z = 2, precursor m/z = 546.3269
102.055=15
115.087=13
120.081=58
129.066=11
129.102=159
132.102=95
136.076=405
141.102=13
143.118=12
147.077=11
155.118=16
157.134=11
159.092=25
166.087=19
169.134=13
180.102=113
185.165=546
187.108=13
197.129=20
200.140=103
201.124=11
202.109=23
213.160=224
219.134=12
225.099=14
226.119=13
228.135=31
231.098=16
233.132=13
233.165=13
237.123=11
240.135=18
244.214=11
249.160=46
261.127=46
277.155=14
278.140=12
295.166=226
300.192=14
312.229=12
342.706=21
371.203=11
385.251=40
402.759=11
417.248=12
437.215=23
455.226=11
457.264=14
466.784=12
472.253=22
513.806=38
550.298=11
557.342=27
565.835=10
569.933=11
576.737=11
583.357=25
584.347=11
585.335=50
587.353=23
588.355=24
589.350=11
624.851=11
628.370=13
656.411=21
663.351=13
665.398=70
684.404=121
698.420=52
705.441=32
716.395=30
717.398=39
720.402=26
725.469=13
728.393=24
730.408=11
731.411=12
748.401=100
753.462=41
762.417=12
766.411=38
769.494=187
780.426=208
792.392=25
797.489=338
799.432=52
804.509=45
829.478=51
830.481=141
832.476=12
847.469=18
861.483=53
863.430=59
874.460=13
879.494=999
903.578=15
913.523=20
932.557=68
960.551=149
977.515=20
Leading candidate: VLVDRTIYI
Est. probability: 0.99
Next best: -
Calculated monoisotopic mass: 1090.6386 Da | Intensity explained: 63% | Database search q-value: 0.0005 | Protein: 2-iminobutanoate/2-iminopropanoate deaminase (RIDA, P52758) | Residues: 25-33 | Taxon: Homo sapiens | Precursor neutral mass: 1090.639 Da | Order not shown by the fragments: V1-L2
Ion assignments:
y7+	879.494
a2+	185.165
Y immonium	136.076
b7+	797.489
y2+	295.166
b2+	213.160
y6+	780.426
a7+	769.494
b8+	960.551
b6+	684.404
y1+	132.102
y5+	665.398
a8+	932.557
y7-H2O+	861.483
b5+	583.357
int(VDRT)	472.253
b6++	342.706
a6+	656.411
y2-H2O+	277.155
y6-H2O+	762.417
b3+	312.229
int(VDR)	371.203

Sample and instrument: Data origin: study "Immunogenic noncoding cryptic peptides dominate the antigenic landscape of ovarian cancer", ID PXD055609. Sample organism: Homo sapiens. The study asks whether HLA class I presents immunogenic cryptic peptides from noncoding genomic regions in ovarian cancer. HLA-I immunopeptidomics combined with RNA sequencing was applied to five metastatic ovarian tumors, and prioritized cryptic peptides were tested for stimulation of autologous CD8+ T cells. Sample details: clinical group: metastatic ovarian cancer; extract: HLA class I immunopeptidome. No protease was used to prepare these peptides. The spectra come from Orbitrap Eclipse, and fragmentation was by HCD.